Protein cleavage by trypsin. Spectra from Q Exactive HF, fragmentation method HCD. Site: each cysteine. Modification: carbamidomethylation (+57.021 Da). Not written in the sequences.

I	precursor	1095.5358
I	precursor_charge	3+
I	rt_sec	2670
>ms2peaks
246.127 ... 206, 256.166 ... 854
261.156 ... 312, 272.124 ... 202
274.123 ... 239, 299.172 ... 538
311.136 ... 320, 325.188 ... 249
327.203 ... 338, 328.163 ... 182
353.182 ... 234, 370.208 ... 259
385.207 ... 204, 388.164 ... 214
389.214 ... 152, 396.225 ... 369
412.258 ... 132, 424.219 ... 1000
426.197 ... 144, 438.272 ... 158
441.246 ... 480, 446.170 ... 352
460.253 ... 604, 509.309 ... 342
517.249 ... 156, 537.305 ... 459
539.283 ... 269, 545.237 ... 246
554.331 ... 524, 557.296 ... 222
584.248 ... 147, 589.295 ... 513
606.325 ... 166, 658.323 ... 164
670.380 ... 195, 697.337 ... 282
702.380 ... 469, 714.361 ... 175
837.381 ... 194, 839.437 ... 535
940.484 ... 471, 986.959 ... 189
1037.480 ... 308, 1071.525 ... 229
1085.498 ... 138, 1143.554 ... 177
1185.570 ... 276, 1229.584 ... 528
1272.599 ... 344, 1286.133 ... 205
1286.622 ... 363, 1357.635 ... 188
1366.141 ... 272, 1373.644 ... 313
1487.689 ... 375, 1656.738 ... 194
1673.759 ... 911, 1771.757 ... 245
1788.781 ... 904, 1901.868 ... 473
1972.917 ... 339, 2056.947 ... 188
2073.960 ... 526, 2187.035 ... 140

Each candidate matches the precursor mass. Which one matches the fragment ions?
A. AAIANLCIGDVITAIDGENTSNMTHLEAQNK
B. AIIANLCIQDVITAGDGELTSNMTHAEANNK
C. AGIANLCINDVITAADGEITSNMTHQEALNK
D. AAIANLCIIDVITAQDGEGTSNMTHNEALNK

Option: A; peptide: AAIANLCIGDVITAIDGENTSNMTHLEAQNK. b and y ions matched: 30 for A, 4 for B, 8 for C and 9 for D.

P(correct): 0.99
Fragment assignments: {"261.156": "y(2) +NK", "389.214": "y(3) +Q", "460.253": "y(4) +A", "589.295": "y(5) +E", "702.380": "y(6) +L", "839.437": "y(7) +H", "940.484": "y(8) +T", "1071.525": "y(9) +M", "1185.570": "y(10) +N", "1272.599": "y(11) +S", "1373.644": "y(12) +T", "1487.689": "y(13) +N", "1673.759": "y(15) +GE", "837.381": "y(15) 2+", "1788.781": "y(16) +D", "1901.868": "y(17) +I", "1972.917": "y(18) +A", "986.959": "y(18) 2+", "2073.960": "y(19) +T", "1037.480": "y(19) 2+", "2187.035": "y(20) +I", "1143.554": "y(21) 2+ +V", "1229.584": "y(23) 2+ +GD", "1286.133": "y(24) 2+ +I", "1366.141": "y(25) 2+ +C", "256.166": "b(3) +AAI", "327.203": "b(4) +A", "441.246": "b(5) +N", "554.331": "b(6) +L", "714.361": "b(7) +C", "1656.738": "y(15)-NH3", "1771.757": "y(16)-NH3", "1085.498": "y(20)-NH3 2+", "1357.635": "y(25)-NH3 2+", "424.219": "b(5)-NH3", "537.305": "b(6)-NH3", "697.337": "b(7)-NH3", "246.127": "internal-LC-CO", "272.124": "internal-GDV", "274.123": "internal-LC", "299.172": "internal-IAN", "370.208": "internal-AIAN", "385.207": "internal-IGDV", "388.164": "internal-NLC", "412.258": "internal-IANL", "446.170": "internal-CIGD"}